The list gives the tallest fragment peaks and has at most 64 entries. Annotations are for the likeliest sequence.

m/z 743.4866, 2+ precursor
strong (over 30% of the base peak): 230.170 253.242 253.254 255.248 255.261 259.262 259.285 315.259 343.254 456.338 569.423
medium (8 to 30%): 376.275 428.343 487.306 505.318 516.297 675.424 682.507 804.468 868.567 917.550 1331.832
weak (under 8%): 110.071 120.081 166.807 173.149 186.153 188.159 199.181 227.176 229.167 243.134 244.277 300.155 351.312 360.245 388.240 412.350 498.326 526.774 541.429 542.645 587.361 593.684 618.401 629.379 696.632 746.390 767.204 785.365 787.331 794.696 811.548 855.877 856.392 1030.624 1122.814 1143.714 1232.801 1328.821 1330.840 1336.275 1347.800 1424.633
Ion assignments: [(376.28, "y_1 +K[TMT6plex]"), (505.32, "y_2 +E"), (618.40, "y_3 +I"), (675.42, "y_4 +G"), (804.47, "y_5 +E"), (917.55, "y_6 +L"), (1143.71, "y_8 +LL"), (343.25, "b_1 +[TMT6plex]-I"), (456.34, "b_2 +L"), (569.42, "b_3 +L"), (682.51, "b_4 +L"), (811.55, "b_5 +E"), (868.57, "b_6 +G"), (487.31, "y_2-H2O"), (315.26, "a_1"), (428.34, "a_2"), (541.43, "a_3"), (300.16, "int LEG"), (230.17, "cleaved tag")]
Interpretation: [TMT6plex]-ILLLEGIEK[TMT6plex], 99%
Modifications: a TMT 6/10/11-plex tag on the N-terminus and a TMT 6/10/11-plex tag on K9
Calculated mass: 1484.9584 Da
Precursor mass error: +0.2 ppm
Intensity explained: 46%
Bond coverage: 8 of 8
From protein: von Willebrand factor A domain-containing protein 8 (MGAL_10B043126, A0A8B6DXY2)
Position in protein: 163-171
Protein's organism: Mytilus galloprovincialis
Residues the ladder does not order: none

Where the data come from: The sample was prepared from Mytilus galloprovincialis. Sample conditions: material: oocytes; multiplexed conditions: seawater control, DMSO 1.5 M, ethylene glycol 1.5 M, each cryoprotectant with flash freezing or monitored slow freezing; fraction: 6. Enzyme: trypsin. Which instrument? LTQ Orbitrap Elite.